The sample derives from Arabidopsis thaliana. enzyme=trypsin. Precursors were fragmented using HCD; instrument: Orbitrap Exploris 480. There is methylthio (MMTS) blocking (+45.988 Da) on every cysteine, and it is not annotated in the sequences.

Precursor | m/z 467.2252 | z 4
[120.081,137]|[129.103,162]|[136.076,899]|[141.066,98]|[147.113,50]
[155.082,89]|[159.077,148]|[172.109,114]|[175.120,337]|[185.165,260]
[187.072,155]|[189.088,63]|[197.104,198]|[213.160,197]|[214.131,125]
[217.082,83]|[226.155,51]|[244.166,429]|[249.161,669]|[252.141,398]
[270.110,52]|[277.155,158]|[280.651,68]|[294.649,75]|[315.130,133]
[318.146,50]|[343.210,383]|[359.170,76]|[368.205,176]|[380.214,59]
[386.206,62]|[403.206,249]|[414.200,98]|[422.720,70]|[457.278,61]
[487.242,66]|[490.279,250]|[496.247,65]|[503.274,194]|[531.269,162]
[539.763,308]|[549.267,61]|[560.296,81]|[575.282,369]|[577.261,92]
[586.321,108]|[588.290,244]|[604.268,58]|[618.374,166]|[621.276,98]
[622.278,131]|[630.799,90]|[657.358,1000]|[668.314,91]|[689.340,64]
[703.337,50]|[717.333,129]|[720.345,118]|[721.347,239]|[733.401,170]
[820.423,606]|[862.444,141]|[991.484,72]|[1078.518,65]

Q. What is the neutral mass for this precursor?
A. From (m/z − 1.00728) × 4 we get 1864.872 Da.

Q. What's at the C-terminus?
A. R, that is, arginine.

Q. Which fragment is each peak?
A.
175.120,y1
343.210,y3
172.109,y3(2+)
490.279,y4
618.374,y5
733.401,y6
862.444,y7
991.484,y8
496.247,y8(2+)
1078.518,y9
539.763,y9(2+)
575.282,y10(2+)
668.314,y12(2+)
214.131,b2
368.205,b4
531.269,b5
588.290,b6
294.649,b6(2+)
717.333,b7
359.170,b7(2+)
422.720,y7-H2O(2+)
487.242,y8-H2O(2+)
630.799,y11-H2O(2+)
197.104,b2-NH3
503.274,a5
560.296,a6
689.340,a7
141.066,AS-H2O internal
155.082,PG internal
159.077,AS internal
187.072,GE internal
189.088,SE-CO internal
217.082,SE internal
318.146,PGY internal
120.081,imm(F)
136.076,imm(Y)

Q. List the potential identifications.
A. GRPGYGEASEEDKFPAR [99%]

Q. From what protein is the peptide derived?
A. Low-temperature-induced 78 kDa protein (RD29A, Q06738), residues 432 to 448 (other genes whose proteins hold it: 3).

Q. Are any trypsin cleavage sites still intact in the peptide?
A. Yes; the enzyme missed 1, after K13.

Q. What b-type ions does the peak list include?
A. b2, b4, b5, b6 and b7.